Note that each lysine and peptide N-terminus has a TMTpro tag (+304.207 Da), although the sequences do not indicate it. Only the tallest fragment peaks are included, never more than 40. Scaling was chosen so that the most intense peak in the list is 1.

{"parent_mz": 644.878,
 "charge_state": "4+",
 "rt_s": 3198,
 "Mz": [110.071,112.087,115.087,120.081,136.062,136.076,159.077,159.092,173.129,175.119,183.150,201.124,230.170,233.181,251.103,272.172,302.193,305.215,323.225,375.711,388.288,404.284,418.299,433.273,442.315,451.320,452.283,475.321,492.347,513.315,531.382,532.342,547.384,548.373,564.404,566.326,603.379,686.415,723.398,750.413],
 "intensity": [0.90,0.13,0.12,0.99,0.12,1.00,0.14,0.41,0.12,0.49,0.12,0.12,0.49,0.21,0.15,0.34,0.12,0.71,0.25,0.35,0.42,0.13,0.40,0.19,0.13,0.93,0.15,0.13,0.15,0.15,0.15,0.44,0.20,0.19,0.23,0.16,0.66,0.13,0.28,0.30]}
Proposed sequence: LGQM[+15.9949]IVDYENPLKK - high, 99%
Elemental formula: C98[13C]21H197N21[15N]6O32S | Intensity explained: 36% | Backbone bonds with an ion: 7 of 13 | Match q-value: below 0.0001 | Organism: Homo sapiens | Residues the ladder does not order: I5-N10, P11-L12
Matched peaks:
immonium Y: 136.076
intact tag: 305.215
b1+: 418.299
y2++: 442.315
y1+: 451.320
b2+: 475.321
y4++: 547.384
b3+: 603.379
b4-CH4SO+: 686.415
b4+: 750.413

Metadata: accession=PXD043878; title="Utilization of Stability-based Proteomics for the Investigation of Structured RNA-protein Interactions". Sample species: Homo sapiens. Recorded for this sample: strain: LNCaP; material: nuclear lysate. Peptides were generated by digestion with trypsin. MS2 spectra: HCD, acquired on Orbitrap Exploris 480.